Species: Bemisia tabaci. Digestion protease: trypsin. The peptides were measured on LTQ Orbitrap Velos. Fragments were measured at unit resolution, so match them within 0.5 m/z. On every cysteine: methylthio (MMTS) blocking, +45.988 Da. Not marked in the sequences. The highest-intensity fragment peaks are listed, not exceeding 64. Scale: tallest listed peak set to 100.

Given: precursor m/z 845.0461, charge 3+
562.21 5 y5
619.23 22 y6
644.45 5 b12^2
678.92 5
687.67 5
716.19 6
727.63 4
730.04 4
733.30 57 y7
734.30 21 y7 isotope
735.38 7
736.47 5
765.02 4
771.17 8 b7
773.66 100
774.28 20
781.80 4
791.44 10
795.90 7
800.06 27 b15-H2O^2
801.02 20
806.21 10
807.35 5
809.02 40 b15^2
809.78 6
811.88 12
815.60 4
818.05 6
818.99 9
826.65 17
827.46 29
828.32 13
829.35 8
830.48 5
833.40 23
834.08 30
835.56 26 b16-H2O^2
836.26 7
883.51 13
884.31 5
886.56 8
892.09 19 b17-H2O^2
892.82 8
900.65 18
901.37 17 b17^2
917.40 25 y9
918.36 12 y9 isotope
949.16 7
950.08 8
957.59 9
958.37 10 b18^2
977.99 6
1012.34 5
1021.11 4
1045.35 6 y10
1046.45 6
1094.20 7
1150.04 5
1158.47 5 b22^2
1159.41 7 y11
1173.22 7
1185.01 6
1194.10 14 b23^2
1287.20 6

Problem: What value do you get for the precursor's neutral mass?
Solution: Neutral mass = 3 × (m/z − 1.00728) = 2532.116 Da.

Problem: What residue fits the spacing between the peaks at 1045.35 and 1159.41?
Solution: The two peaks differ by 114.06; this matches asparagine (N), residue mass 114.04.

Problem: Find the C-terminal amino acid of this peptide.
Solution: It is lysine (K).

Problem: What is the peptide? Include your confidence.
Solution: SFNVHGEDATDNSNQAINGSEQAK
Estimated confidence: high, 99%

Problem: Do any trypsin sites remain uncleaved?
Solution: No, none.

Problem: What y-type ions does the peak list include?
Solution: y5, y6, y7, y9, y10 and y11.